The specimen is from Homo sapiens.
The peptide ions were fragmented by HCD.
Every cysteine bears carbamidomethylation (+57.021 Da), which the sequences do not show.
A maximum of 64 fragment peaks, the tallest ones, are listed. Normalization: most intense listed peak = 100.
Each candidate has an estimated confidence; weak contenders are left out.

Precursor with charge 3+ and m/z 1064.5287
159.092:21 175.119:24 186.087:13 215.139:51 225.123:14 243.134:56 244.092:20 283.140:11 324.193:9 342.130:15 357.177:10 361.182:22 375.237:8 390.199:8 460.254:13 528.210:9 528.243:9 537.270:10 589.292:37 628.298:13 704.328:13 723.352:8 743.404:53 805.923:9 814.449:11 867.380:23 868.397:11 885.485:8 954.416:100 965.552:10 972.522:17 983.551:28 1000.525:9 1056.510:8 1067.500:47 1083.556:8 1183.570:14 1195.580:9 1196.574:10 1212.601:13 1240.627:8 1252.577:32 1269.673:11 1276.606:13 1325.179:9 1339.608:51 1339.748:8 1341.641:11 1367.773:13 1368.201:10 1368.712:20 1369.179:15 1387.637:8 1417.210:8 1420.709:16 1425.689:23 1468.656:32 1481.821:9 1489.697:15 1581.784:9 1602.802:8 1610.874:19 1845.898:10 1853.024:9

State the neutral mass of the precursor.
3190.564 Da = 3 × (m/z − 1.00728).

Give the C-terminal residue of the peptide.
Arginine, R.

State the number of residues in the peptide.
29 residues in total.

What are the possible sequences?
ELVDSGILRPSTVNELESGQISYDEVGER (high, 99%)

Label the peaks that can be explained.
y8 954.416 | b2 243.134 | y12 1339.608 | a2 215.139 | y9 1067.500 | y5 589.292 | y11 1252.577 | y13 1468.656 | b9 983.551 | y1 175.119 | y7 867.380 | y26²⁺ 1425.689 | y3 361.182 | int. NE 244.092 | b2-H2O 225.123 | int. GQ 186.087 | y6 704.328 | y4 460.254 | b13 1367.773 | int. NEL 357.177 | b9-H2O 965.552 | b3-H2O 324.193 | b15²⁺ 805.923

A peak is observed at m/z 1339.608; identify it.
m/z 1339.608 is y12: the last 12 residues (SGQISYDEVGER), charge 1+.

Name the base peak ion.
At m/z 954.416: y8, corresponding to the last 8 residues (SYDEVGER), charge 1+.